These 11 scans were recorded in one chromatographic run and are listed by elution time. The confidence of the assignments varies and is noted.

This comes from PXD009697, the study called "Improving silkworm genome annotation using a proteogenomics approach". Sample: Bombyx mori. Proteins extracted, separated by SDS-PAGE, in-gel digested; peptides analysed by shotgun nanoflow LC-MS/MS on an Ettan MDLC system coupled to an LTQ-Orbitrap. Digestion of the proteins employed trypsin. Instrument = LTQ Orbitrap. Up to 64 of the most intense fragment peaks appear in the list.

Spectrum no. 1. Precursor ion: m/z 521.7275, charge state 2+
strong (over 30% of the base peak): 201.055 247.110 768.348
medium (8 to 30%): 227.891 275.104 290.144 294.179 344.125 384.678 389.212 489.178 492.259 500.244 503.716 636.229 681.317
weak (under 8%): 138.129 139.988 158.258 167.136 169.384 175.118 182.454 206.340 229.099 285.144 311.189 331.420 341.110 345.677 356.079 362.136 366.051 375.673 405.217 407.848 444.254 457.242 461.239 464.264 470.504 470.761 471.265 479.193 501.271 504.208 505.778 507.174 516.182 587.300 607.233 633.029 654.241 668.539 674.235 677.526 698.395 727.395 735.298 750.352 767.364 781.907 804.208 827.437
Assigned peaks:
mz,ion
768.348,y_6
247.110,a_2
681.317,y_5
389.212,y_3
500.244,y_4-H2O
275.104,b_2
290.144,y_2
344.125,b_3-H2O
636.229,b_5-H2O
384.678,y_6++
362.136,b_3
175.118,y_1
735.298,b_6-H2O
375.673,y_6-H2O++
654.241,b_5
Top candidate: C[+58.0055]LSYEVN[+0.9840]R
Match probability: 60%
Also possible: none in contention

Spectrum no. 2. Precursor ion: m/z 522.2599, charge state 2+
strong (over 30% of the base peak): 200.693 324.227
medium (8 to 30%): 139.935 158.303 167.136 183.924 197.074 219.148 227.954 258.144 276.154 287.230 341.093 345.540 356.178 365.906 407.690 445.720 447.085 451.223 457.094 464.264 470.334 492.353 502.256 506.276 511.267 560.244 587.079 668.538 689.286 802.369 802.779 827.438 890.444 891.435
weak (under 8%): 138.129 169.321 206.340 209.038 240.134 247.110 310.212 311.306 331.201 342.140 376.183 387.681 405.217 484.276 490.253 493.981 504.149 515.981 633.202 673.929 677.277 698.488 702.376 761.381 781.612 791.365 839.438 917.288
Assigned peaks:
mz,ion
689.286,y_6
802.369,y_7
560.244,y_5
451.223,y_8++
484.276,b_5
839.438,b_8
342.140,y_3
702.376,b_7
Top candidate: AAVLEAFHAD
Match probability: 90%
Also possible: none in contention
Calculated monoisotopic mass: 1042.5084 Da; Backbone bonds with an ion: 6 of 9

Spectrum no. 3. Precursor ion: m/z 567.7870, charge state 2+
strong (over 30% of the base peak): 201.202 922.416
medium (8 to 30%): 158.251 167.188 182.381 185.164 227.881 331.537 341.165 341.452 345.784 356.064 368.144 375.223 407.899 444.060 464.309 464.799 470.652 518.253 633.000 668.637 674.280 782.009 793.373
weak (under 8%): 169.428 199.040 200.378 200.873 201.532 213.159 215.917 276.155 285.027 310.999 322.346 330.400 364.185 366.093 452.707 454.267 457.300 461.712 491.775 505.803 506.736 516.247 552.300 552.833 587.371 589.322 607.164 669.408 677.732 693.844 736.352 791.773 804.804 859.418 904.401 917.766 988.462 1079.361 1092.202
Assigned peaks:
mz,ion
922.416,y_8
793.373,y_7
518.253,y_9++
185.164,a_2
375.223,y_3
904.401,y_8-H2O
461.712,y_8++
213.159,b_2
452.707,y_8-H2O++
859.418,b_8
988.462,b_9
276.155,y_2
589.322,y_5
736.352,y_6
Top candidate: VLEGM[Oxidation]DVVQ[Deamidated]K
Match probability: 99%
Also possible: none in contention
Calculated monoisotopic mass: 1133.5638 Da; Backbone bonds with an ion: 8 of 9

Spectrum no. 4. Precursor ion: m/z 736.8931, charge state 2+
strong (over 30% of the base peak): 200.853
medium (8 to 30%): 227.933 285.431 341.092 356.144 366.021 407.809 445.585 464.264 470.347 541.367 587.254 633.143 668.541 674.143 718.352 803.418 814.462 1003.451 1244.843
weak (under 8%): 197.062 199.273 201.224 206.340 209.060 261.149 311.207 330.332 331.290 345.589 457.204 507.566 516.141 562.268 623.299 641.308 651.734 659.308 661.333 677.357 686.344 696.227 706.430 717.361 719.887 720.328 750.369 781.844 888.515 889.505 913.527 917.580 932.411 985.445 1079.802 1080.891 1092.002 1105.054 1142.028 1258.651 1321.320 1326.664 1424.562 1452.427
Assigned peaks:
mz,ion
814.462,y_8
541.367,y_5
1003.451,b_10
985.445,b_10-H2O
677.357,y_13-H2O++
1326.664,b_13
1258.651,y_12
913.527,y_9
932.411,b_9
641.308,b_6-H2O
Top candidate: TIDETVSGQ[Deamidated]APILK
Match probability: 70%
Also possible: none in contention

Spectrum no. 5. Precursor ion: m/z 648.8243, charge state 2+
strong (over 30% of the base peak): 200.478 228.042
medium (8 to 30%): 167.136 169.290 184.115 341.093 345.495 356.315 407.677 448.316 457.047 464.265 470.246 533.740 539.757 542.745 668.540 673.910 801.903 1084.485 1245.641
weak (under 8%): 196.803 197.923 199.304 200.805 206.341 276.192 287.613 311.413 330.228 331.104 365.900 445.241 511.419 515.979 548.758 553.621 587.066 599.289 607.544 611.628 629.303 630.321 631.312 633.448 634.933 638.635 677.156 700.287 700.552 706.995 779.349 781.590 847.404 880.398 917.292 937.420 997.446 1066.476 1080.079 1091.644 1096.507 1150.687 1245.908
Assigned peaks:
mz,ion
533.740,y_10-H2O++
542.745,y_10++
1084.485,y_10
937.420,y_9
1066.476,y_10-H2O
779.349,y_7
599.289,y_11++
880.398,y_8
Top candidate: VIFGTN[Deamidated]TADTTR
Match probability: 75%
Also possible: none in contention

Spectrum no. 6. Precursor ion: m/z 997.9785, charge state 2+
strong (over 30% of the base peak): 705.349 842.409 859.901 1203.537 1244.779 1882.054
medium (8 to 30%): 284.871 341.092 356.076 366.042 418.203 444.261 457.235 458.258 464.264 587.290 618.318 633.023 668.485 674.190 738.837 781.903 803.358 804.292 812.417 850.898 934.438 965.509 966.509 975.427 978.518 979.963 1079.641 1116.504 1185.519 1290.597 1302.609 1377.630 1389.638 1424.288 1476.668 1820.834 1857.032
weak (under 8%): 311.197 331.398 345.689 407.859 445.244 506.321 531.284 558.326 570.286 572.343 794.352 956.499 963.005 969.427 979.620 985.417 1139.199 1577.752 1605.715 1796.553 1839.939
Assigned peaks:
mz,ion
1203.537,y_11
842.409,y_8
859.901,y_16++
705.349,y_7
1116.504,y_10
618.318,y_6
1476.668,y_14
1389.638,y_13
1302.609,y_12
803.358,y_15++
738.837,y_14++
1290.597,b_11
418.203,y_4
1820.834,b_17
850.898,y_16-H2O++
1377.630,b_12
1185.519,y_11-H2O
1577.752,b_14
794.352,y_15-H2O++
1605.715,y_15
985.417,y_9-H2O
531.284,y_5
Top candidate: YILESSVSLC[+58.0055]HSSLGADR
Match probability: 90%
Also possible: none in contention

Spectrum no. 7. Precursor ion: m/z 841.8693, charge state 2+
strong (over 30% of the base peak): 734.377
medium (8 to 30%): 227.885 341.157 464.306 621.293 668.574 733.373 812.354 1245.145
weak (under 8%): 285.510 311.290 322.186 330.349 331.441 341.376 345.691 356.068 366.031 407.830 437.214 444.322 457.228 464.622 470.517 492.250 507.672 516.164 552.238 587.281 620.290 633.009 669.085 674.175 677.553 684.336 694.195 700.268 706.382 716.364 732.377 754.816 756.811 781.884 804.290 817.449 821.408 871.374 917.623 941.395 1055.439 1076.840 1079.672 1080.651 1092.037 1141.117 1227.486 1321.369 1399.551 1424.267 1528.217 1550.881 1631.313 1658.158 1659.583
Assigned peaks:
mz,ion
812.354,y_6
756.811,y_13++
1227.486,y_10
322.186,y_2
941.395,y_7
700.268,y_12++
1055.439,y_8
552.238,y_4
437.214,y_3
871.374,b_9
Top candidate: GLLGDGN[Deamidated]NEPYDDFR
Match probability: 80%
Also possible: none in contention

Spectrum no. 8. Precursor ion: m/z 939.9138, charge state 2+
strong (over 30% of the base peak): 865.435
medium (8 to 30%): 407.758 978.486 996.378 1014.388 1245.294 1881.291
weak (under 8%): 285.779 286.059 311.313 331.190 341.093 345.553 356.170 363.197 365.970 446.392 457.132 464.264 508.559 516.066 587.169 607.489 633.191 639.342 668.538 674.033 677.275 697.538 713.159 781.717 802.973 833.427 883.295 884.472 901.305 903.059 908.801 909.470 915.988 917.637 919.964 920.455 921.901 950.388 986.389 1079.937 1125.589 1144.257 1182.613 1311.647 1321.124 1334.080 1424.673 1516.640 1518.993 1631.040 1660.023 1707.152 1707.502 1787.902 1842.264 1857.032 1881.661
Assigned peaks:
mz,ion
865.435,y_7
1014.388,b_9
996.378,b_9-H2O
1182.613,y_10
883.295,b_8-H2O
901.305,b_8
639.342,y_5
1516.640,b_13
1125.589,y_9
363.197,y_3
950.388,b_9-CH4SO
986.389,a_9
1311.647,y_11
Top candidate: SSMDM[Oxidation]Q[Deamidated]GFIPEYLSTR
Match probability: 65%
Also possible: SSM[Oxidation]DMQ[Deamidated]GFIPEYLSTR, probability 20%

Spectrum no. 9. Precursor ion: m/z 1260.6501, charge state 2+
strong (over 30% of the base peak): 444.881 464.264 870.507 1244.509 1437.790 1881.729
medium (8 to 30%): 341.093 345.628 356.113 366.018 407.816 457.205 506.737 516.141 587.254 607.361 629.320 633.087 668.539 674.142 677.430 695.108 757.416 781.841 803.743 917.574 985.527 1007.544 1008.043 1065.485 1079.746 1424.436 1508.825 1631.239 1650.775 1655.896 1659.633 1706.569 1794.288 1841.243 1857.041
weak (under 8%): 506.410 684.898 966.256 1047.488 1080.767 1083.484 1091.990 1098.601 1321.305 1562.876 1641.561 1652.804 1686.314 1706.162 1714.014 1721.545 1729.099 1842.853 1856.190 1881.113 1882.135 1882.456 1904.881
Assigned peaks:
mz,ion
870.507,y_7
1437.790,y_12
1008.043,y_18++ iso1
1508.825,y_13
757.416,y_6
1655.896,y_14
1065.485,b_10-H2O
1007.544,y_18++
985.527,y_8
629.320,y_5
1650.775,b_15
1098.601,y_9
1083.484,b_10
Top candidate: Q[Deamidated]VYDSGTIFAPEILDIKPEDLR
Match probability: 85%
Also possible: QVYDSGTIFAPEILDIKPEDLR picked at isotope +1, probability 5%
Calculated monoisotopic mass: 2519.2795 Da; Backbone bonds with an ion: 9 of 21

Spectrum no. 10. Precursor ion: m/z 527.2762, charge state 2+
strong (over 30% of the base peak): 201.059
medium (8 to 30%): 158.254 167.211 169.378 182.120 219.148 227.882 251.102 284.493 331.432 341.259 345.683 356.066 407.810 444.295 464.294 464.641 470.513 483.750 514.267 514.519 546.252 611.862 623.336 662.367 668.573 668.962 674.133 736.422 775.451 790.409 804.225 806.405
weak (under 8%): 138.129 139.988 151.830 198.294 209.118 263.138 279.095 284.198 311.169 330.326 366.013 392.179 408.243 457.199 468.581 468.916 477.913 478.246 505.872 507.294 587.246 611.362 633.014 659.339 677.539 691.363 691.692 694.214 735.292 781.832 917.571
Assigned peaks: nothing assigned
Top candidate: unidentified

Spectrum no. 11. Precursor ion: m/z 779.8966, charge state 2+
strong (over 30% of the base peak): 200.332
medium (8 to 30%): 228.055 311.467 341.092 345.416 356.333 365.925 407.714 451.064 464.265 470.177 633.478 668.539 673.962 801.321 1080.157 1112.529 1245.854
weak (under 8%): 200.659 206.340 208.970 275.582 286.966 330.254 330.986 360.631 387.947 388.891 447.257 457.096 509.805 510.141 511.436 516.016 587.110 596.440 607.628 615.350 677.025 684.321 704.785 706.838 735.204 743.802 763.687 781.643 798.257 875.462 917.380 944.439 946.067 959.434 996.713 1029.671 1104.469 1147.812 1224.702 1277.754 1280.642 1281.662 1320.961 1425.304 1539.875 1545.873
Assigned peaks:
mz,ion
1112.529,y_9
615.350,b_6
944.439,y_7
1280.642,b_11
684.321,y_5
875.462,b_8
447.257,b_4
Top candidate: GLYLPAPYEIYPY
Match probability: 40%
Also possible: none in contention